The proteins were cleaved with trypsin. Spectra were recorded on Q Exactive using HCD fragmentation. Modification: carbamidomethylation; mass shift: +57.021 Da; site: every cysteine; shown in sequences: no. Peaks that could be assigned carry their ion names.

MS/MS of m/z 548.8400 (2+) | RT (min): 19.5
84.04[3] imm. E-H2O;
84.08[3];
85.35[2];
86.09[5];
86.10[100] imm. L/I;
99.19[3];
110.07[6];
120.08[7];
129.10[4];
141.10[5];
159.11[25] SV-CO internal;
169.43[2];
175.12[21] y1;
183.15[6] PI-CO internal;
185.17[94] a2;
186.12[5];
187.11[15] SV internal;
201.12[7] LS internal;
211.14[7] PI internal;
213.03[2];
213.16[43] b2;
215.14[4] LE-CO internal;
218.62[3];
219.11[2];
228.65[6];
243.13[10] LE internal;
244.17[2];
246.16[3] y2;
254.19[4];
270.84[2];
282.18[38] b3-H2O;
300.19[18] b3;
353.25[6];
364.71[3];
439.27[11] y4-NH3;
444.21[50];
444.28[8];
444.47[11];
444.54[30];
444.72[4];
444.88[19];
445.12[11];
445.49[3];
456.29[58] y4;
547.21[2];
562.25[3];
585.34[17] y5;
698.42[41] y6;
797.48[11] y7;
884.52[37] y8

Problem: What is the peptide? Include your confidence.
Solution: {"VLSVLEPIAR": "secure, 99%"}

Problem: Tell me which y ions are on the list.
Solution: y1, y2, y4, y5, y6, y7 and y8.

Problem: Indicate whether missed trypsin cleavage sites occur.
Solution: No, none.

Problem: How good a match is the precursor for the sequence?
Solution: Taking 548.8399 as the calculated m/z, the error equals +0.2 ppm.

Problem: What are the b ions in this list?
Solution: b2 and b3.